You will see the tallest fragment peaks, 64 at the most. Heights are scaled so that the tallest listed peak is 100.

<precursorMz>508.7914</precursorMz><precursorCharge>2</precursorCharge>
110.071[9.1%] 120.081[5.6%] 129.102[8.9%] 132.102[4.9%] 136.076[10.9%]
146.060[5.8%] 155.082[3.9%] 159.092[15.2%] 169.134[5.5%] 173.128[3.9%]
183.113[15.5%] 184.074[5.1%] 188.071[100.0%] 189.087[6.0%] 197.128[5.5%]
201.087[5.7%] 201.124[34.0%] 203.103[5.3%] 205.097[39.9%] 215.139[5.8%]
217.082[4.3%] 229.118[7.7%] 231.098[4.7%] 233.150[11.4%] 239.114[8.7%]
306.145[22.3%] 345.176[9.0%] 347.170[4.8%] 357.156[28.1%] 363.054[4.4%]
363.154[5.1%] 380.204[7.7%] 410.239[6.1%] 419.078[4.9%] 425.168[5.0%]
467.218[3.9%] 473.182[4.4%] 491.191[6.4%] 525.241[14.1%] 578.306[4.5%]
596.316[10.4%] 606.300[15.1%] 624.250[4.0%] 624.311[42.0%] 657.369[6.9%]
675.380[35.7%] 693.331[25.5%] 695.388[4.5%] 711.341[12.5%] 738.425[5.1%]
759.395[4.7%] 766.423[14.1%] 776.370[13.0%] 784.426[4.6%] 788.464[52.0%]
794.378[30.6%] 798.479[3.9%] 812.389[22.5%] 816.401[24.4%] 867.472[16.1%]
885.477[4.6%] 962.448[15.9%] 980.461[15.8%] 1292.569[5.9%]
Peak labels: y1 132.102, a2 201.124, y2-H2O 215.139, b2 229.118, y2 233.150, y6-H2O 657.369, y6 675.380, b6-H2O 695.388, b7-H2O 766.423, b7 784.426, y7 788.464, b8-H2O 867.472, b8 885.477
Peptide call: EVISRQATI (highly likely, 95%)
Calculated mass: 1015.5662 Da; Precursor error: +2.0 ppm; Bonds covered: 4 of 8; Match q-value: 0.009; Measured neutral mass: 1015.568 Da

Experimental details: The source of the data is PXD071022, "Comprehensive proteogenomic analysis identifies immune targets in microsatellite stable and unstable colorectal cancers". Organism: Homo sapiens. HLA class I immunopeptidomics of primary colorectal tumours was combined with matched RNA-seq. The aim was to find tumour-associated and aberrantly expressed tumour-specific antigens, and to test whether microsatellite-stable tumours are antigen poor compared with microsatellite-unstable ones. Each tumour gave one immunoprecipitation, injected twice. Sample conditions: material: primary tumor tissue (large intestine); clinical group: colorectal adenocarcinoma; extract: HLA class I peptides (W6/32 immunoprecipitation). No enzymatic digestion preceded the measurement of these peptides. The data come from Orbitrap Ascend.